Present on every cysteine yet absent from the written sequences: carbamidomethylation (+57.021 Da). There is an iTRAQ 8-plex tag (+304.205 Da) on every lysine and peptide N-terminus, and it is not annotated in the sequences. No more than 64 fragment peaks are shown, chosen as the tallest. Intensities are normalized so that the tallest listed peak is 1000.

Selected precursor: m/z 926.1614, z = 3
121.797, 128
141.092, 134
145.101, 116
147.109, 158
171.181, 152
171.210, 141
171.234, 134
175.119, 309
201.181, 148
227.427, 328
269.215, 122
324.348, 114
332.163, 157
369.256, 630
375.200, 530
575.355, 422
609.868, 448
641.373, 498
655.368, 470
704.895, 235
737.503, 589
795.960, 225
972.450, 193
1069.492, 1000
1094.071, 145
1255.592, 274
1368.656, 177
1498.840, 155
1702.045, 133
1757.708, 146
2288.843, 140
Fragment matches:
* 175.119 = y1
* 375.200 = y3
* 972.450 = y8
* 1069.492 = y9
* 1255.592 = y11
* 1368.656 = y12
* 737.503 = b1
* 369.256 = b1^2
* 575.355 = b5^2
* 655.368 = b6^2
* 704.895 = b7^2
* 795.960 = b9-18^2
Interpretation: KPVTDCVISVPSFFTDAER
Conf.: 0.99
Also possible: none
Mass error: -3.7 ppm
Bond coverage: 9 of 18
Precursor neutral mass: 2775.462 Da
Order not fixed by the main ion series: P2-D5, S9-V10, S12-D16, A17-E18

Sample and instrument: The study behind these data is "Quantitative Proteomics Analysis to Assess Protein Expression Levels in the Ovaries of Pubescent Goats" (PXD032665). Species: Capra hircus. Conditions of this sample: strain: Anhui white goat; material: ovary; itraq mix: prepubertal and pubertal ovaries. Protein digestion was performed with trypsin. Instrument | Q Exactive HF.